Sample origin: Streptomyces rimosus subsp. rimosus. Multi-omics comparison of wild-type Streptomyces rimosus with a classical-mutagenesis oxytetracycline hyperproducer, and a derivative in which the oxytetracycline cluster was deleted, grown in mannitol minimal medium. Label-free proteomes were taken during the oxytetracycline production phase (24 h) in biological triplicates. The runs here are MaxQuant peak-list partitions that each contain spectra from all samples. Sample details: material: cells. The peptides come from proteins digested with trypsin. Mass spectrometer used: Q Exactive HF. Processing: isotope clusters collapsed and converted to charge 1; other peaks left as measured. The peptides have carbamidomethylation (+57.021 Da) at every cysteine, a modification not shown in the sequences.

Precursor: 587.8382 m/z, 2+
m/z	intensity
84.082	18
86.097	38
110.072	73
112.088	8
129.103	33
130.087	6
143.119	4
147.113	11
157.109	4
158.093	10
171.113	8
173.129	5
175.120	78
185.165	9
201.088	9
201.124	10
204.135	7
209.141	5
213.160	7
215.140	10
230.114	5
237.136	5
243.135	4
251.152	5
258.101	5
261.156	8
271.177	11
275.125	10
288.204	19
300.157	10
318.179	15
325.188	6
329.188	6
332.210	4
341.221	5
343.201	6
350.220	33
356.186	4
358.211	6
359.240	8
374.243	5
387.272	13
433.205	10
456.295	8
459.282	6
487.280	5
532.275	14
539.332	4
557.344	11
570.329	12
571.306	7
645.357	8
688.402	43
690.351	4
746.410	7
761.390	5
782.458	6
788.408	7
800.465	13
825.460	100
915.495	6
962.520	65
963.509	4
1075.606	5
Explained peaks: y1 at 175.120, y3 at 387.272, y6 at 688.402, y7 at 825.460, y8 at 962.520, y9 at 1075.606, b2 at 213.160, b3 at 350.220, b4 at 487.280, b7 at 788.408, y1-18 at 157.109, y1-17 at 158.093, b3-18 at 332.210, a2 at 185.165, a4 at 459.282, internal HV-28 at 209.141, internal HV at 237.136, internal LH at 251.152, internal HH at 275.125, imm. L/I at 86.097, imm. H at 110.072, imm. R-17 at 112.088
ID: VLHHVSDLVR, near certain, 98%
Modifications: none
Mass error: +0.0 ppm
Explained intensity: 59%
Bonds covered: 6 of 9
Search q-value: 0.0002
Protein match: D-lactate dehydrogenase (cytochrome) (SRIMR7_04535, A0ABY3YUR1)
Residues: 49-58
Measured neutral mass: 1173.662 Da
Residues the ladder does not order: V5-D7, L8-V9